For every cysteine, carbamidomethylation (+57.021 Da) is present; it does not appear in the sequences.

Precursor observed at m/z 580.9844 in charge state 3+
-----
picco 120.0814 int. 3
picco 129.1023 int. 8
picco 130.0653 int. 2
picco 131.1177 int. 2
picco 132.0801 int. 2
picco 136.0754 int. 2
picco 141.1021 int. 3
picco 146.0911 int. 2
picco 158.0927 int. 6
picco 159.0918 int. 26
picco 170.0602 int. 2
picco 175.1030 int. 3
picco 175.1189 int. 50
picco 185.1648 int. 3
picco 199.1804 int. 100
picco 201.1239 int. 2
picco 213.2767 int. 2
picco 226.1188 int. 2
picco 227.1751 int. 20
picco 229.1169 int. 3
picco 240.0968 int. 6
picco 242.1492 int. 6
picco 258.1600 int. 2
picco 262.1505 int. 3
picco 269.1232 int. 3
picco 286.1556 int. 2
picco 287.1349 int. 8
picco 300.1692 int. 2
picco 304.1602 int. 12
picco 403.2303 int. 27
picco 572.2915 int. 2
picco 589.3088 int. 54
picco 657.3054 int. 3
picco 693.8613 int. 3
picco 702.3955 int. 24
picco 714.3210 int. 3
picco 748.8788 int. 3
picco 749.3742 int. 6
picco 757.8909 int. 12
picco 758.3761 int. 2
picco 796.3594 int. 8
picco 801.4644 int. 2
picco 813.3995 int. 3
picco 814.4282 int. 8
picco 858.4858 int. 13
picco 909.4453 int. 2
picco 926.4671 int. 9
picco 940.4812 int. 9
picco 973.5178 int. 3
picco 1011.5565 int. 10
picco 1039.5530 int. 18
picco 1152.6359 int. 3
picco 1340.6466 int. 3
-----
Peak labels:
ion	m/z
y1 +R	175.12
y2 +E	304.16
y3 +V	403.23
y4 +W	589.31
y5 +I	702.40
y6 +V	801.46
y7 +G	858.49
y8 +D	973.52
y11²⁺ +QER	693.86
y12²⁺ +Q	757.89
y13²⁺ +L	814.43
b2 +LL	227.18
b8	940.48
b9 +V	1039.55
b10 +I	1152.64
y1-NH3	158.09
y2-H2O	286.16
y2-NH3	287.13
y4-NH3	572.29
y12-H2O²⁺	748.88
y12-NH3²⁺	749.37
a2	199.18
a9	1011.56
int(VE-CO)	201.12
int(VE)	229.12
int(LQ)	242.15
int(IW)	300.17
imm. W	159.09
Rank 1: LLQQERDGVIWVER, probability 99%
Chemical formula: C77H125N23O23; Error: -0.3 ppm; Bonds covered: 11 of 13

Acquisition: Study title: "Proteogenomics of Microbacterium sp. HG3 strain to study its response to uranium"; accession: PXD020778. The material is from Microbacterium sp. Recorded for this sample: strain: HG3. Cleavage enzyme: trypsin. Analysis was carried out on Q Exactive HF.